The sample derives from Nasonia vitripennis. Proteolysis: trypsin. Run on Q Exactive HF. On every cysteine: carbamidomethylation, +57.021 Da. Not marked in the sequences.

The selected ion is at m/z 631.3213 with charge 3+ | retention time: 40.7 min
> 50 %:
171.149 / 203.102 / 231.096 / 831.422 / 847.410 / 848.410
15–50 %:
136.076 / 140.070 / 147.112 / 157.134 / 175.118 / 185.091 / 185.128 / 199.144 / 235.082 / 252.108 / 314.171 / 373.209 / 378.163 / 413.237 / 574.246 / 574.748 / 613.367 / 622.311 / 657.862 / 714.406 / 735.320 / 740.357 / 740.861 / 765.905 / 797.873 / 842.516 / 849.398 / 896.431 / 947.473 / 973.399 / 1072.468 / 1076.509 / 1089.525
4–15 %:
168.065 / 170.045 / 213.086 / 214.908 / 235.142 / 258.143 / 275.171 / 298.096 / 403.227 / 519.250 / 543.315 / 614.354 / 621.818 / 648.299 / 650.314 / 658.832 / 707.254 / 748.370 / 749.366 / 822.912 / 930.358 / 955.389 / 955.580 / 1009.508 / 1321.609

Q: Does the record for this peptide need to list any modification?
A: Modifications to report: none.

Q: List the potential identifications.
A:
1. VVVDYVQPARDNYPEK 95%

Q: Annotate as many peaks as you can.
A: a2 at 171.149 | y14^2+ at 847.410 | b2 at 199.144 | y1 at 147.112 | y9 at 1089.525 | y3 at 373.209 | internal-VVD at 314.171 | y13^2+ at 797.873 | immonium Y at 136.076 | y12^2+ isotope at 740.861 | y12^2+ at 740.357 | internal-VDY at 378.163 | b4 at 413.237 | y5 at 650.314 | y11^2+ at 658.832 | b11^2+ at 621.818 | y4-17 at 519.250 | y2-18 at 258.143